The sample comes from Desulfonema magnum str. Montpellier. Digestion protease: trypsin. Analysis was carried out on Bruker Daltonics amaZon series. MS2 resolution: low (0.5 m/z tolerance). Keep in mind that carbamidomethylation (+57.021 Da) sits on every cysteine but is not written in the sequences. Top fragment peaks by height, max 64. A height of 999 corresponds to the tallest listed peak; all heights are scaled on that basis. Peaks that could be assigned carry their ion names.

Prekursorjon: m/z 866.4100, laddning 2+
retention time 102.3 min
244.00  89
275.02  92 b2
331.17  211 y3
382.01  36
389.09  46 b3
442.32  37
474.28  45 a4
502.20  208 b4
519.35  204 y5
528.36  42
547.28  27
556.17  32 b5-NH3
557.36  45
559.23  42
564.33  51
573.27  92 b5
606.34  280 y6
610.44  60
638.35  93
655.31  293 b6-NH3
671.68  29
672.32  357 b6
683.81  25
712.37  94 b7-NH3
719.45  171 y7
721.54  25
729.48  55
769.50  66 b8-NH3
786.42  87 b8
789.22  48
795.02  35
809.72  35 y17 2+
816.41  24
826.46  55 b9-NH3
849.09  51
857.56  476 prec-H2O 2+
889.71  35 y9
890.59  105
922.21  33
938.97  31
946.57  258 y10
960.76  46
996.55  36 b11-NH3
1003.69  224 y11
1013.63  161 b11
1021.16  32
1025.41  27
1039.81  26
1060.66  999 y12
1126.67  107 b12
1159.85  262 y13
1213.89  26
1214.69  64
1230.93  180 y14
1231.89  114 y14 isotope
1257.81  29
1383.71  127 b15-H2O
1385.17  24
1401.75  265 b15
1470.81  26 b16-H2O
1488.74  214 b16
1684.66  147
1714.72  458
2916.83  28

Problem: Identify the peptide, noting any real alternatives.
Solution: NCNIAVGGGGILSGMSPK
Reliability: high, 99%

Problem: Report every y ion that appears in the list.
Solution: y3, y5, y6, y7, y9, y10, y11, y12, y13, y14 and y17.

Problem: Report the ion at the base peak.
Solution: The ion observed at m/z 1060.66 is y12. It represents the last 12 residues (GGGGILSGMSPK), charge 1+.

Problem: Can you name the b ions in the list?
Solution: b2, b3, b4, b5, b6, b8, b11, b12, b15 and b16.

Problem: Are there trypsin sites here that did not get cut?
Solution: None present.